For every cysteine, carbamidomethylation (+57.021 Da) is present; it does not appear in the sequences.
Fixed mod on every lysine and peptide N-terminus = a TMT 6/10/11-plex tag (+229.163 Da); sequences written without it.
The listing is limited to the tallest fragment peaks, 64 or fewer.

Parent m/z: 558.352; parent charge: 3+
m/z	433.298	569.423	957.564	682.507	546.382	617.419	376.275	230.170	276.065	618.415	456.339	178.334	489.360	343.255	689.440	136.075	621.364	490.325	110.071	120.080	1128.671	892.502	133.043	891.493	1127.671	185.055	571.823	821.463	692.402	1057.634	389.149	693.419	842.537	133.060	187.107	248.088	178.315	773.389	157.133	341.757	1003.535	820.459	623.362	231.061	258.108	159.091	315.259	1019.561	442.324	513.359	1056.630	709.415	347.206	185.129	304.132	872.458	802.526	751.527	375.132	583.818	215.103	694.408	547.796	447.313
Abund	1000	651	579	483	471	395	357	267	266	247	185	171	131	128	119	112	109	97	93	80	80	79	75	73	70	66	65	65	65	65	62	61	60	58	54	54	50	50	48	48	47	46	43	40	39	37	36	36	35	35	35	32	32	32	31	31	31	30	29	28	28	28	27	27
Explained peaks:
- 133.043: C(cam) immonium
- 157.133: int AL-CO
- 185.129: int AL
- 187.107: int DV-CO
- 215.103: int DV
- 230.170: cleaved tag
- 276.065: int CD
- 315.259: a1
- 343.255: b1
- 375.132: int CDV
- 376.275: y1
- 389.149: int ICD
- 433.298: y2
- 456.339: b2
- 546.382: y3
- 569.423: b3
- 617.419: y4
- 682.507: b4
- 842.537: b5
- 957.564: b6
- 1056.630: b7
- 1127.671: b8
- 1128.671: b8 iso1
Ranked matches: {"LLLICDVALGK": "99%"}
Mods: only the fixed ones; Chemical formula: C71[13C]8H139N15[15N]2O19S; Monoisotopic mass: 1672.0363 Da; Explained intensity: 67%; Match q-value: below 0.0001; Organism: Homo sapiens

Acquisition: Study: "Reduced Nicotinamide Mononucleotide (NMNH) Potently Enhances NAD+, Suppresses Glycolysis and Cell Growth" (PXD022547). Origin (species): Homo sapiens. Conditions of this sample: material: cultured cells. Digested with trypsin. These are HCD spectra acquired on Orbitrap Fusion Lumos.